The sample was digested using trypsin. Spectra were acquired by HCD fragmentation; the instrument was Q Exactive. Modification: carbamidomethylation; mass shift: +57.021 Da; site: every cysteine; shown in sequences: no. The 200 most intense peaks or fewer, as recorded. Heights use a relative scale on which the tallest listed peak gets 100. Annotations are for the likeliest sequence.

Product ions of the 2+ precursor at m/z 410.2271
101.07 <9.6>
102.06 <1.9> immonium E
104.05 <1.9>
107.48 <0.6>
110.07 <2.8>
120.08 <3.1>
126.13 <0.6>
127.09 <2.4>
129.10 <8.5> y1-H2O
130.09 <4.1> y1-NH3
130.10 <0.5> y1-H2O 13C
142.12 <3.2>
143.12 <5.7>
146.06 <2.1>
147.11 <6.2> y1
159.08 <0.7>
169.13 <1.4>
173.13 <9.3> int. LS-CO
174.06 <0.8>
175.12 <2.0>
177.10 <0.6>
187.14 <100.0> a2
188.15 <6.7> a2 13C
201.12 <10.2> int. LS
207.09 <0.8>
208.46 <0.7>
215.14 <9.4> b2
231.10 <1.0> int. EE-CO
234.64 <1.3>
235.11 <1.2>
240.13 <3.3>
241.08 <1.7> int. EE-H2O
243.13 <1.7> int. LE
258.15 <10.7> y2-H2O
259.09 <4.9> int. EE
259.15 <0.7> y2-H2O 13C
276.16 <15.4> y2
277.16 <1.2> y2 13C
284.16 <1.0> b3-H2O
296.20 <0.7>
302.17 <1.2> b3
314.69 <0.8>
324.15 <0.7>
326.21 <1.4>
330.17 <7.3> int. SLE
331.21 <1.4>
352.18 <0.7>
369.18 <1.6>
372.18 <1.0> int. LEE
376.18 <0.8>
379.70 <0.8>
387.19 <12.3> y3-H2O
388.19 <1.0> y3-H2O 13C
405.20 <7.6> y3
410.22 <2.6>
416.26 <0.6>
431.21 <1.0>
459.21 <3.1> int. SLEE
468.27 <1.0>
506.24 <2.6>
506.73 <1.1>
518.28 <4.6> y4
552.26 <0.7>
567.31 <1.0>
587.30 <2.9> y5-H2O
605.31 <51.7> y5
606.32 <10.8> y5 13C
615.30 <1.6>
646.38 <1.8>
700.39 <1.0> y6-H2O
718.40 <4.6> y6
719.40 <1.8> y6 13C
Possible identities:
1. TLSLEEK: secure, 99%
Explained intensity: 82% | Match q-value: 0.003